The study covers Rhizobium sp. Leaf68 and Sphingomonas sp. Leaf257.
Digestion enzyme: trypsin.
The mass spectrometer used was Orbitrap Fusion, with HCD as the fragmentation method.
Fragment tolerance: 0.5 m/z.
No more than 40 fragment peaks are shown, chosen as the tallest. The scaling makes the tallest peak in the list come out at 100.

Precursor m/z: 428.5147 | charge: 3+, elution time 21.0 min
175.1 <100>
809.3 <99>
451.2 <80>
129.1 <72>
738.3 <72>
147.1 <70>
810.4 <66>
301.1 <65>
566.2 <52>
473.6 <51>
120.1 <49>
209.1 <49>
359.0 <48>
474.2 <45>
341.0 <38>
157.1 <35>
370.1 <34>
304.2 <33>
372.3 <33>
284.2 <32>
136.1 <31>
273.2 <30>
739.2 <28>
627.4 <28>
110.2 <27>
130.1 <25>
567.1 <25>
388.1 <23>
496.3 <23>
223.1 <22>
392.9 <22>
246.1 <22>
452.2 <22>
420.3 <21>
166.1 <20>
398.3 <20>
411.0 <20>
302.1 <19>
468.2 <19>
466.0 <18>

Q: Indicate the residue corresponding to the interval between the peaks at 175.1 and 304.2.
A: It works out to 129.1, which fits glutamate (E) (residue mass 129.0).

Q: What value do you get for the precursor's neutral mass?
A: In daltons, 1282.522, from (m/z − 1.00728) × 3.

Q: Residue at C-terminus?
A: R (arginine).

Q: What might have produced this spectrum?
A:
1) SSYHAGDDFER (secure)

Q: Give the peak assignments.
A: {"imm(H)": 110.2, "imm(F)": 120.1, "imm(Y)": 136.1, "a2+": 147.1, "y1-H2O+ or b2-H2O+": 157.1, "y1+": 175.1, "y2+": 304.2, "y5++": 341.0, "y6++": 370.1, "y3+": 451.2, "y3+ isotope": 452.2, "y8++": 473.6, "y4+": 566.2, "y4+ isotope": 567.1, "y6+": 738.3, "y6+ isotope": 739.2, "y7+": 809.3, "y7+ isotope": 810.4}

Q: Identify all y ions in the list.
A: y1, y2, y3, y4, y5, y6, y7 and y8.

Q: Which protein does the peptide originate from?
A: Lipoyl synthase (lipA, A0A7Y7QU98, Sphingomonas sanguinis), residues 284 to 294.

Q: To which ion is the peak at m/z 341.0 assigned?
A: m/z 341.0 is due to y5++, that is, the last 5 residues (DDFER), charge 2+.

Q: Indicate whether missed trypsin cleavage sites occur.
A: There are none.